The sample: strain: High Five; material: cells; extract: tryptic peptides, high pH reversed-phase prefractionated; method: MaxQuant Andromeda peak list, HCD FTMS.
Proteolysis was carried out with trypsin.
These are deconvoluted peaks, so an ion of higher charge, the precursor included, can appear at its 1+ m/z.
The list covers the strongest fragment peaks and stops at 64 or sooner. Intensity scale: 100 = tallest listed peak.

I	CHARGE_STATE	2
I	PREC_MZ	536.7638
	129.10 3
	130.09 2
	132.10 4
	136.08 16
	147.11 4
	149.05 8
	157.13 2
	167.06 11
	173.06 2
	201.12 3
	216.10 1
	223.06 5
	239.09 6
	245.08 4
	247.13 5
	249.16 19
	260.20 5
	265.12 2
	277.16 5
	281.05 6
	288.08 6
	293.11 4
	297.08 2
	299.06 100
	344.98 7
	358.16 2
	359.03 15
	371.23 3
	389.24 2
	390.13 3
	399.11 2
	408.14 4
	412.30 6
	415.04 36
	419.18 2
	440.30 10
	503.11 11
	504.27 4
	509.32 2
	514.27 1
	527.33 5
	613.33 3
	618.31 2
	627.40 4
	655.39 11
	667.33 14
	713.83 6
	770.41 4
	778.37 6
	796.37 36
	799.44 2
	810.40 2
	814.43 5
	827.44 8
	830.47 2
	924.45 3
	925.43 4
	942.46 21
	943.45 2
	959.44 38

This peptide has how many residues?
Peptide length = 8 residues.

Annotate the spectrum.
y1-H2O = 129.10; y1-NH3 = 130.09; imm(Y) = 136.08; y1 = 147.11; a2 = 249.16; y2 = 260.20; b2 = 277.16; internal DEL = 358.16; y3-H2O = 371.23; y3 = 389.24; internal EYD-H2O = 390.13; internal EYD = 408.14; y4 = 504.27; y5 = 667.33; y6-H2O = 778.37; y6 = 796.37; y7 = 959.44

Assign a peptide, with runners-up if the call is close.
IYEYDELK (99%)

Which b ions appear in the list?
b2.